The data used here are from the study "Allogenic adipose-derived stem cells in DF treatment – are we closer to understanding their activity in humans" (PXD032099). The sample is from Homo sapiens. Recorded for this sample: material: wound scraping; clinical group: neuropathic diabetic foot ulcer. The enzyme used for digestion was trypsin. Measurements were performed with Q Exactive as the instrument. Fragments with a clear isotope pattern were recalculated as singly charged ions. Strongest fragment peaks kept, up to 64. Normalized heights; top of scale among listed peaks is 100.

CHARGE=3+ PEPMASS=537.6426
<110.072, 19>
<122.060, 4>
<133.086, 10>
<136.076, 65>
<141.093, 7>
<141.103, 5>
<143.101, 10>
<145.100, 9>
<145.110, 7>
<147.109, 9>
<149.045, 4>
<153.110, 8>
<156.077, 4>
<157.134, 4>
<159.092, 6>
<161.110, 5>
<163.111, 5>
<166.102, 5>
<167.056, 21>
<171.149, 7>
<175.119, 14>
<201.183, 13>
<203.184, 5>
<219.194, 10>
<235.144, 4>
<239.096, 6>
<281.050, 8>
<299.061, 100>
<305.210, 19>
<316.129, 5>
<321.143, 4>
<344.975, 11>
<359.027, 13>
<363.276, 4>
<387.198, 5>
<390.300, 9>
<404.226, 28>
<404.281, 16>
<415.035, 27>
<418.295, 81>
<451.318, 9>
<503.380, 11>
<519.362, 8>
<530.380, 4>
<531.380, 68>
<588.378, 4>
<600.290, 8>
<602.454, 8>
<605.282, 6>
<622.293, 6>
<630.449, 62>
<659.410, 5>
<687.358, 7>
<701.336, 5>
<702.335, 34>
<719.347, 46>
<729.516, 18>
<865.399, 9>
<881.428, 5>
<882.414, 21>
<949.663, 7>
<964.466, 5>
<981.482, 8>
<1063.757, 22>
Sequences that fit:
  (itraq8)-LLVVYPW(diox)TQR (good)
Modified residues: an iTRAQ 8-plex tag on the N-terminus and dioxidation on W7 | Intensity explained: 49% | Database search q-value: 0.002 | Measured neutral mass: 1609.906 Da | Stretches of unproven order: T8-Q9
Marked peaks: {"175.119": "y1", "404.226": "y3", "622.293": "y4", "719.347": "y5", "882.414": "y6", "981.482": "y7", "418.295": "b1", "531.380": "b2", "630.449": "b3", "729.516": "b4", "387.198": "y3-NH3", "701.336": "y5-H2O", "390.300": "a1", "503.380": "a2", "602.454": "a3", "316.129": "internal-PW(diox)", "136.076": "imm. Y", "159.092": "imm. W", "305.210": "tag ion"}